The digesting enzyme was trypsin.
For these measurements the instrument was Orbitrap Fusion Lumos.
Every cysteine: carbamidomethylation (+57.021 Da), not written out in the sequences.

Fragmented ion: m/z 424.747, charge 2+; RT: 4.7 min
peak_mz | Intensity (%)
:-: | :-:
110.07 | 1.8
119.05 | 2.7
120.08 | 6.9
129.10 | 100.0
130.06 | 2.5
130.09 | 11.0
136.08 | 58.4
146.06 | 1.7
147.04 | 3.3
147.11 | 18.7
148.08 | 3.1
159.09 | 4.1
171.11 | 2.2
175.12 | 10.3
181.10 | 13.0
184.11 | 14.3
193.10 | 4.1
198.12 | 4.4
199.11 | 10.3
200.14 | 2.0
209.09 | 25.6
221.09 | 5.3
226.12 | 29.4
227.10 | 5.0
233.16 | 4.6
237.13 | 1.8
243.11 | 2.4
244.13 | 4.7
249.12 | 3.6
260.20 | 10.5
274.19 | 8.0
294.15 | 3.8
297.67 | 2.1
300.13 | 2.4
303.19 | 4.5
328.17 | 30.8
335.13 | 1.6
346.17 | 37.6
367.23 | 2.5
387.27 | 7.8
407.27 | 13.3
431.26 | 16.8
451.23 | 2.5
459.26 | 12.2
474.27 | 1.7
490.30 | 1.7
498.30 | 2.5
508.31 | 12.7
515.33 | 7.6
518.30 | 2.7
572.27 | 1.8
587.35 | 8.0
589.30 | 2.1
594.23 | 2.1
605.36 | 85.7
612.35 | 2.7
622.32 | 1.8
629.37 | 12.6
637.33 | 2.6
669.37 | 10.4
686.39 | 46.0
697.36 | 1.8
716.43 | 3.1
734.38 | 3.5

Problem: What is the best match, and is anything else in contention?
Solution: DKPTFIK
Assignment confidence: confident, 99%

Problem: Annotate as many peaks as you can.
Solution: 129.10 (y1-H2O) | 605.36 (y5) | 346.17 (int. PTF) | 328.17 (int. PTF-H2O) | 226.12 (b2-H2O) | 147.11 (y1) | 407.27 (y3) | 508.31 (y4) | 459.26 (int. PTFI) | 130.09 (y1-NH3) | 260.20 (y2) | 587.35 (y5-H2O) | 120.08 (immonium F) | 227.10 (b2-NH3) | 244.13 (b2) | 303.19 (y5^2) | 716.43 (y6-NH3) | 367.23 (y6^2) | 589.30 (b5) | 572.27 (b5-NH3) | 490.30 (y4-H2O) | 474.27 (int. KPTF)

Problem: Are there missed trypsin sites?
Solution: Missed cleavages: none.

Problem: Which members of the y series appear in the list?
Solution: y1, y2, y3, y4, y5 and y6.

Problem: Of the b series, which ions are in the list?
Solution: b2 and b5.

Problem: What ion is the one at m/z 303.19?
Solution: Assignment for m/z 303.19: y5^2, i.e. the last 5 residues (PTFIK), charge 2+.